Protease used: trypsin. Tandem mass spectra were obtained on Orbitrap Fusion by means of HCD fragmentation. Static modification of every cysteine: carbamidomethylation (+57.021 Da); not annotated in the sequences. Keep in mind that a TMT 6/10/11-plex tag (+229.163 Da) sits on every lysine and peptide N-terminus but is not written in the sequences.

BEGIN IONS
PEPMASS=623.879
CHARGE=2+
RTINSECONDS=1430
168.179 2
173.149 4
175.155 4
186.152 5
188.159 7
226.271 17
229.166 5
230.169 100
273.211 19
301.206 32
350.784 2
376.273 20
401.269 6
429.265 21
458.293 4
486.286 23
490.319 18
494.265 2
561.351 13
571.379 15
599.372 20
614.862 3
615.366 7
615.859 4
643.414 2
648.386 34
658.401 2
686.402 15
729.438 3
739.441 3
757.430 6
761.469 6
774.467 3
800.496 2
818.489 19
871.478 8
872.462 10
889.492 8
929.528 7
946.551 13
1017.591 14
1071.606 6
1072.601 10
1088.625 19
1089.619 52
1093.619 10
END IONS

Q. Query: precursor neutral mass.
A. First m/z − 1.00728, then × 2: 1245.743 Da.

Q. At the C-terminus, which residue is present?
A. K = lysine.

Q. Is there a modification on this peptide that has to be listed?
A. No modification to report.

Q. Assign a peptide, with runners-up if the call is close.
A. AQGISANK
Confidence in the match: very strong, 99%

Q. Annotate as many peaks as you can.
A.
- 230.169: tag ion
- 273.211: a1
- 301.206: b1
- 376.273: y1
- 401.269: a2
- 429.265: b2
- 458.293: a3
- 486.286: b3
- 490.319: y2
- 561.351: y3
- 599.372: b4
- 615.366: precursor-NH3++
- 648.386: y4
- 686.402: b5
- 729.438: a6
- 757.430: b6
- 761.469: y5
- 818.489: y6
- 871.478: b7
- 929.528: y7-NH3
- 946.551: y7

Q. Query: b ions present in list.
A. b1, b2, b3, b4, b5, b6 and b7.

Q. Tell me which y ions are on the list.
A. y1, y2, y3, y4, y5, y6 and y7.

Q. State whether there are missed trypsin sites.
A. None present.